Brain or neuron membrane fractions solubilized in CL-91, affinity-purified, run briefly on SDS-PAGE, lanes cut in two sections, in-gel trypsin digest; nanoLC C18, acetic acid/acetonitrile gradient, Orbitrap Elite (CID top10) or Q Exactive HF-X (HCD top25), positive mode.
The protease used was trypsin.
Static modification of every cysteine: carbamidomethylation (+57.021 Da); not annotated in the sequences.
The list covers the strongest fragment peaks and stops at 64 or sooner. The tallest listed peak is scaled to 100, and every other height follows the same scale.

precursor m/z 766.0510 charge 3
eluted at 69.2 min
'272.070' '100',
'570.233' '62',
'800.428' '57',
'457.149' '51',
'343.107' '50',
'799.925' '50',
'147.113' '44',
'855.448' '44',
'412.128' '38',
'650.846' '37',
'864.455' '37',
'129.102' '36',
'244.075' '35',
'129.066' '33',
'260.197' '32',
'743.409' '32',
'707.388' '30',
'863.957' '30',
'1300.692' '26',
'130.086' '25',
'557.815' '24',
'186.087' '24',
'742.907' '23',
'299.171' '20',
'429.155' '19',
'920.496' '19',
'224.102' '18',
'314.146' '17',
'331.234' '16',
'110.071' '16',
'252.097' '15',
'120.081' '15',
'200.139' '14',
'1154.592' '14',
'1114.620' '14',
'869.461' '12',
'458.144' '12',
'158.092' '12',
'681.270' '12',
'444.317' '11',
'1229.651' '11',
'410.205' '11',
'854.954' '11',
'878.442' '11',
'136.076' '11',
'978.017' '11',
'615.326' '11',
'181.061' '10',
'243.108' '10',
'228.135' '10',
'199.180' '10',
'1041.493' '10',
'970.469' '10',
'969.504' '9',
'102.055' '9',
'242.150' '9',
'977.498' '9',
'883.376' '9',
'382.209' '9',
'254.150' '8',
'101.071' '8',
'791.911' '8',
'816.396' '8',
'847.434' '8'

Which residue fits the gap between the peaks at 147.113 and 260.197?
Subtraction gives 113.084, which matches the residue mass of leucine or isoleucine (L/I) (113.084).

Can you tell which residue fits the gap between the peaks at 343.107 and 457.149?
The gap is 114.042, which matches asparagine (N), residue mass 114.043.

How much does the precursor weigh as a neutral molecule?
The m/z less the proton mass (1.00728), all multiplied by 3, is 2295.131 Da.

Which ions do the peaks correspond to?
147.113  y1 +K
260.197  y2 +L
331.234  y3 +A
444.317  y4 +L
1114.620  y10
557.815  y10²⁺
1229.651  y11 +D
615.326  y11²⁺
1300.692  y12 +A
650.846  y12²⁺
707.388  y13²⁺ +I
742.907  y14²⁺ +A
799.925  y15²⁺ +N
863.957  y16²⁺ +Q
920.496  y17²⁺ +L
272.070  b2 +[-17.0265]-QC
343.107  b3 +A
457.149  b4 +N
570.233  b5 +L
883.376  b8 +QNA
129.102  y1-H2O
130.086  y1-NH3
854.954  y16-H2O²⁺
855.448  y16-NH3²⁺
681.270  b6-NH3
244.075  a2
429.155  a4
158.092  internal AN-CO
186.087  internal AN
200.139  internal NL-CO
228.135  internal NL
242.150  internal LQ
243.108  internal QN
299.171  internal ANL
314.146  internal QNA
101.071  Q immonium
102.055  E immonium
743.409  y14²⁺ 13C
800.428  y15²⁺ 13C
864.455  y16²⁺ 13C

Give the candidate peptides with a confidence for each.
[-17.0265]-QCANLQNAIADAEQRGELALK (confidence 99%)

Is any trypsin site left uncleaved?
Number missed: 1, directly after R15.

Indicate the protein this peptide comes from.
Keratin, type II cytoskeletal 5 (KRT5, P13647, Homo sapiens), residues 406 to 426.

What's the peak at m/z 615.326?
That peak, m/z 615.326, is y11²⁺: the last 11 residues (DAEQRGELALK), charge 2+.

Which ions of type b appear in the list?
b2, b3, b4, b5 and b8.